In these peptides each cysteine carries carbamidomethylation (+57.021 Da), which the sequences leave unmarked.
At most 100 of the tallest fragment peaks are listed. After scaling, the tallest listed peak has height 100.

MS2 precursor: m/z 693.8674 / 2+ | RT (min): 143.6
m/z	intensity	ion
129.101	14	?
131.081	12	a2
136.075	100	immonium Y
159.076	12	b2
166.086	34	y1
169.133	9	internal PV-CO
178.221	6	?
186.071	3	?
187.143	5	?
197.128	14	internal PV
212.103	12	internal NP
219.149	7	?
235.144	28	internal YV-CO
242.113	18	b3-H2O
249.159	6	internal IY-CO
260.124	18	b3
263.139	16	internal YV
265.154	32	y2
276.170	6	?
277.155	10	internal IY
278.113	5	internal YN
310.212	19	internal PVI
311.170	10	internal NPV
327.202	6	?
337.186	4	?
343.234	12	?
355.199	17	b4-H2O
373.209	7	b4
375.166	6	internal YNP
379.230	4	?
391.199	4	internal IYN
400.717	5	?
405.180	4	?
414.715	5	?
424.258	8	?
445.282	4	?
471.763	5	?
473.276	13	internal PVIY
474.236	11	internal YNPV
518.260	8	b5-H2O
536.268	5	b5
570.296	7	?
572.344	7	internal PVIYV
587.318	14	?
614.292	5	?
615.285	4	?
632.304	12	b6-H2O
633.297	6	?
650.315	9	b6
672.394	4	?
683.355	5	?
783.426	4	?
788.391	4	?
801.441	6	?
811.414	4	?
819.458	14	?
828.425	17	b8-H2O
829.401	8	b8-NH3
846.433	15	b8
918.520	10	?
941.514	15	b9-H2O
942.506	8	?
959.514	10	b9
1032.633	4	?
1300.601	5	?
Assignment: SATIYNPVIYVF (99%)
Modified residues: none; Calculated monoisotopic mass: 1385.7231 Da; Mass error: -2.1 ppm; Share of listed intensity explained: 72%; Bond coverage: 9 of 11; Precursor neutral mass: 1385.720 Da; Termini: one end was not made by the enzyme; Order not shown by the fragments: S1-A2, P7-V8

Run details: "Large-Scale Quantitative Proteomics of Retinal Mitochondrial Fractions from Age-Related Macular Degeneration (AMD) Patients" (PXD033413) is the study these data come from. The sample was sourced from Homo sapiens. Sample details: material: retinal pigment epithelium, organelle-enriched fraction; clinical group: early AMD (Minnesota Grading System stage 2). Digest: trypsin. The peptides were measured on Orbitrap Fusion Lumos.